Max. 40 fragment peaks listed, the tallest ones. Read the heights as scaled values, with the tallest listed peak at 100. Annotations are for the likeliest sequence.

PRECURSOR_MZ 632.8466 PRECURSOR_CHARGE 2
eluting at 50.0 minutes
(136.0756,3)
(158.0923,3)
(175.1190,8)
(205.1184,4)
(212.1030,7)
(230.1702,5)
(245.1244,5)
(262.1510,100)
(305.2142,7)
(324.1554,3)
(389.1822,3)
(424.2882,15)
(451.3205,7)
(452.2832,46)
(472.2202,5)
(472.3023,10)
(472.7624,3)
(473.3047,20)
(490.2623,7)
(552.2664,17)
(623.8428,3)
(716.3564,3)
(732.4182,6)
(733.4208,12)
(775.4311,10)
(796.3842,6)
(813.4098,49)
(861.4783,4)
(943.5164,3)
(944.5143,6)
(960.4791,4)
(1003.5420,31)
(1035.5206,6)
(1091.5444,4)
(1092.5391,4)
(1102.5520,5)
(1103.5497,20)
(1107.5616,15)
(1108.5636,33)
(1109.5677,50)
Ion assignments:
158.0923 y1-NH3
175.1190 y1
245.1244 y2-NH3
262.1510 y2
305.2142 tag ion
324.1554 int. PPE
424.2882 a1
452.2832 b1
490.2623 y4
552.2664 int. PPELD
623.8428 precursor-H2O 2+
716.3564 y6
775.4311 b4
796.3842 y7-NH3
813.4098 y7
1003.5420 b6
Match: [TMTpro]-FPPELDSR
ID confidence: confident
Modified residues: a TMTpro tag on the N-terminus | Precursor error: +0.2 ppm | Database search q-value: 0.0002 | Protein match: Golgin subfamily A member 7B (GOLGA7B, Q9D428) | Precursor neutral mass: 1263.679 Da | Order taken from the database: P3-E4, L5-D6

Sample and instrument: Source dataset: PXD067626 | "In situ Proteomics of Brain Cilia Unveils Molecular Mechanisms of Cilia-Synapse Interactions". The sample was taken from Mus musculus. Proximity biotinylation with an Arl13b-TurboID knock-in mouse was used to map the proteome of primary cilia in brain and compare it with kidney cilia. Streptavidin-enriched biotinylated proteins from TurboID and control tissues were quantified by multiplexed TMTpro proteomics after high-pH fractionation. For digestion, trypsin was used. The peptide ions were fragmented by HCD.